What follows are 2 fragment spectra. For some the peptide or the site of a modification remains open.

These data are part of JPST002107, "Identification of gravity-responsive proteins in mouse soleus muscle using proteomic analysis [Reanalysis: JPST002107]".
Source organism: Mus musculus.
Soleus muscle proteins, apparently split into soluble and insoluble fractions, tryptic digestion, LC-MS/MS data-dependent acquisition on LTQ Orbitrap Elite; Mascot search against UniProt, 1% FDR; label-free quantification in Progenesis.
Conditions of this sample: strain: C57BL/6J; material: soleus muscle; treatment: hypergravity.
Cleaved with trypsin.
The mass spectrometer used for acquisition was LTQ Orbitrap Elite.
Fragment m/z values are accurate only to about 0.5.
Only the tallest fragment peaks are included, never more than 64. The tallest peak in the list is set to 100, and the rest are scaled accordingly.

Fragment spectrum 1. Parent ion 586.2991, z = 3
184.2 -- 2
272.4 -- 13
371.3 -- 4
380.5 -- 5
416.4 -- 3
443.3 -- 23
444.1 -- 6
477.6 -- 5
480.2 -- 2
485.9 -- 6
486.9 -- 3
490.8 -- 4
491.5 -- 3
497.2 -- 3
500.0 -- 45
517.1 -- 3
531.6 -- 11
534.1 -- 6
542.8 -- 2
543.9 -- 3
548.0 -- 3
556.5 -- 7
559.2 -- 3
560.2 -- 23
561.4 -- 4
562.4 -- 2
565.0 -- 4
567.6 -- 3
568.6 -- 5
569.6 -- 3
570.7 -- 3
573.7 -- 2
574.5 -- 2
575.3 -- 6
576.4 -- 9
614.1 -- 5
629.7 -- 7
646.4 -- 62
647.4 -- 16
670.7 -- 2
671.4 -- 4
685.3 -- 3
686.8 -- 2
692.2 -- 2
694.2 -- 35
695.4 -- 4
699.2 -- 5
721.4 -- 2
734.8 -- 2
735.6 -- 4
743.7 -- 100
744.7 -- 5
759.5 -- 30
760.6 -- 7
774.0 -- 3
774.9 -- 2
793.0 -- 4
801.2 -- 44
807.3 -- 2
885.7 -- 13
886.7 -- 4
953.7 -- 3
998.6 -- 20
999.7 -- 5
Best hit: [Carbamidomethyl]-VDVERDNLIDDLQR
Confidence in the match: 80%
Ion assignments:
272.4	b2
371.3	b3
416.4	y3
443.3	b7++
500.0	b8++
531.6	y4
556.5	b9++
614.1	b10++
646.4	y5
647.4	y5 13C
694.2	y11++
743.7	y12++
759.5	y6
760.6	y6 13C
801.2	y13++
885.7	b7
886.7	b7 13C
998.6	b8
999.7	b8 13C

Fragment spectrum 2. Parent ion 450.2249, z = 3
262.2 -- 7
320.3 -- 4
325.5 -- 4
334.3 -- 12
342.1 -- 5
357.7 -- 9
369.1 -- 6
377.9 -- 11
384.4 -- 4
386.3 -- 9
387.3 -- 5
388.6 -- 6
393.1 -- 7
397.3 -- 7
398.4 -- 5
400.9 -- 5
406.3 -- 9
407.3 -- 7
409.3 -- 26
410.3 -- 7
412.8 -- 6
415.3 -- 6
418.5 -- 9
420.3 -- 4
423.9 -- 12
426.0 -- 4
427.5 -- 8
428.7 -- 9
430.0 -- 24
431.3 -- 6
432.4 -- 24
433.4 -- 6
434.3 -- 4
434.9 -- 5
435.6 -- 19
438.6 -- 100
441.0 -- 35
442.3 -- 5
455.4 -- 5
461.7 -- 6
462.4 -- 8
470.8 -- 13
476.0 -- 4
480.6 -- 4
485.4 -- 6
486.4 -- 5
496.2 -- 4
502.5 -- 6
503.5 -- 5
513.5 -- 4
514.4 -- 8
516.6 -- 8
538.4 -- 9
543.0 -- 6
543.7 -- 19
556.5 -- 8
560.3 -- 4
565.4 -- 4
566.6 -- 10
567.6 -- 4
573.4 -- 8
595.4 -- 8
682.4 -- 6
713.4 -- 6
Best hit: GRLQTE[Dehydrated]SGEFSR
Confidence in the match: 70%
Alternatives: GRLQT[Dehydrated]ESGEFSR (confidence 10%)
Ion assignments for the leading candidate:
262.2	y2
334.3	b6++
377.9	b7++
406.3	b8++
409.3	y3
410.3	y3 13C
455.4	b4
470.8	b9++
538.4	y4
556.5	b5
595.4	y5
682.4	y6